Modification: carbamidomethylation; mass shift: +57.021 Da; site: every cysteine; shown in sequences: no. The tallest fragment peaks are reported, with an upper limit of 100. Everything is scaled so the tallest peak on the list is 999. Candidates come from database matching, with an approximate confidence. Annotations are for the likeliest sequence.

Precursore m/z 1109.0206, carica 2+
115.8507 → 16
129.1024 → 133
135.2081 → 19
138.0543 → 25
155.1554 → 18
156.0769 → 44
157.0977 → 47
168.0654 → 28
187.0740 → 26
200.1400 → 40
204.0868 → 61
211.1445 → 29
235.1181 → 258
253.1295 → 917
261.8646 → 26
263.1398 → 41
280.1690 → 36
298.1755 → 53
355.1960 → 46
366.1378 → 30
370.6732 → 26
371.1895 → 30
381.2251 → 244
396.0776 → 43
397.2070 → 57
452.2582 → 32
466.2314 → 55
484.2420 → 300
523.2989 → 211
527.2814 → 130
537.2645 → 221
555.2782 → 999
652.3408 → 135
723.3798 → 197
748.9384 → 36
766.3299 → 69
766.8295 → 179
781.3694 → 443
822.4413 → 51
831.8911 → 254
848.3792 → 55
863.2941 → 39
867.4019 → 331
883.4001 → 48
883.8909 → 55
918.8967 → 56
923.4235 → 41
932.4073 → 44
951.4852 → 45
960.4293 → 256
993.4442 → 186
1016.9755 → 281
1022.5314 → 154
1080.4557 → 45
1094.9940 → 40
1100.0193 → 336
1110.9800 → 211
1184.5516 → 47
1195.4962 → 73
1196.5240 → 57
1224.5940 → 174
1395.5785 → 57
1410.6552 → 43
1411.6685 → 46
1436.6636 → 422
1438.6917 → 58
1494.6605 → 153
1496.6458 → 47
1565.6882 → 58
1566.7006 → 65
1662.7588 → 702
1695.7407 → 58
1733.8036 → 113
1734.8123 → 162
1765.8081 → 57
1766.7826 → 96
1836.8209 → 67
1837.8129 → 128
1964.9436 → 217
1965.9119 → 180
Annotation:
| m/z | ion |
|---|---|
| 156.0769 | y1 +H |
| 253.1295 | y2 +P |
| 381.2251 | y3 +K |
| 452.2582 | y4 +A |
| 523.2989 | y5 +A |
| 723.3798 | y7 +AE |
| 822.4413 | y8 +V |
| 951.4852 | y9 +E |
| 1022.5314 | y10 +A |
| 1224.5940 | y12 +SD |
| 1436.6636 | y14 +PD |
| 1662.7588 | y16 +PE |
| 831.8911 | y16++ |
| 1733.8036 | y17 +A |
| 867.4019 | y17++ |
| 960.4293 | y19++ +GE |
| 1016.9755 | y20++ +L |
| 298.1755 | b3 +SPL |
| 355.1960 | b4 +G |
| 484.2420 | b5 +E |
| 555.2782 | b6 +A |
| 652.3408 | b7 +P |
| 781.3694 | b8 +E |
| 993.4442 | b10 +PD |
| 1195.4962 | b12 +SD |
| 1395.5785 | b14 +AE |
| 1494.6605 | b15 +V |
| 1565.6882 | b16 +A |
| 1765.8081 | b18 +EA |
| 1836.8209 | b19 +A |
| 1964.9436 | b20 +K |
| 235.1181 | y2-H2O |
| 923.4235 | y18-NH3++ |
| 280.1690 | b3-H2O |
| 466.2314 | b5-H2O |
| 537.2645 | b6-H2O |
| 157.0977 | a2 |
| 527.2814 | a6 |
| 1100.0193 | parent-H2O++ |
| 200.1400 | internal AK |
| 211.1445 | internal PL |
| 371.1895 | internal LGEA |
| 397.2070 | internal PLGE |
| 1566.7006 | b16 isotope |
| 1734.8123 | y17 isotope |
| 1837.8129 | b19 isotope |
Plausible peptides: {"SPLGEAPEPDSDAEVAEAAKPH": "99%"}
Chemical formula: C94H145N25O37; Precursor error: +1.5 ppm; Share of listed intensity explained: 82%; Bonds covered: 18 of 21; Species: Homo sapiens; Neutral mass: 2216.027 Da

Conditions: The origin of the sample is Homo sapiens. Note that fragmentation was by HCD.